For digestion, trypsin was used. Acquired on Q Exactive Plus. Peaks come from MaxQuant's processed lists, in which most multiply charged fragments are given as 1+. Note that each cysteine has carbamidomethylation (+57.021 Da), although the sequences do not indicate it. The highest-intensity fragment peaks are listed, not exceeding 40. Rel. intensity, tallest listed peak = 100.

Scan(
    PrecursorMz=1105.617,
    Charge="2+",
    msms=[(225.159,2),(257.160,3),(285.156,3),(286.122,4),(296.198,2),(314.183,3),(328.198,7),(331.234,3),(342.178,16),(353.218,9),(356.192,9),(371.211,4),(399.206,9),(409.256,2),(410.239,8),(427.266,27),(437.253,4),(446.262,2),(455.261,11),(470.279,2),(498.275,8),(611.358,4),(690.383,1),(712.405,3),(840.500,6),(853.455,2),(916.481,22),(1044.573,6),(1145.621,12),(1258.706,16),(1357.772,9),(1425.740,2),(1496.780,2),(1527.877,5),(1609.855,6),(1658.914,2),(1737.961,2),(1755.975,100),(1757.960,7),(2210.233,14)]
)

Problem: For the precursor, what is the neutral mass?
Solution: That works out to 2209.219 Da: (m/z − 1.00728) × 2.

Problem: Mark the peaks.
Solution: int(AGGV) (285.156); int(PMG) (286.122); a5 (328.198); y3 (331.234); b5 (356.192); int(PMGL) (399.206); a6 (427.266); b6-H2O (437.253); y4 (446.262); b6 (455.261); int(PMGLV) (498.275); int(PMGLVL) (611.358); y6 (690.383); b10 (853.455); y8 (916.481); y9 (1044.573); y10 (1145.621); y11 (1258.706); y12 (1357.772); y14 (1527.877); y15 (1658.914); y16-H2O (1737.961); y16 (1755.975); p (2210.233)

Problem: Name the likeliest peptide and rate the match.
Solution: GIAGGVPMGLVLTKPEIMDAIK
Posterior probability: 99%

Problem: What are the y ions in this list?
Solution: y3, y4, y6, y8, y9, y10, y11, y12, y14, y15 and y16.

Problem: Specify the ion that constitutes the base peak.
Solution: Peak m/z 1755.975 -> y16: the last 16 residues (PMGLVLTKPEIMDAIK), charge 1+.

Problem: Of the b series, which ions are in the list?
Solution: b5, b6 and b10.

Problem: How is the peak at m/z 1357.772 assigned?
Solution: At m/z 1357.772 the ion is y12, which denotes the last 12 residues (VLTKPEIMDAIK), charge 1+.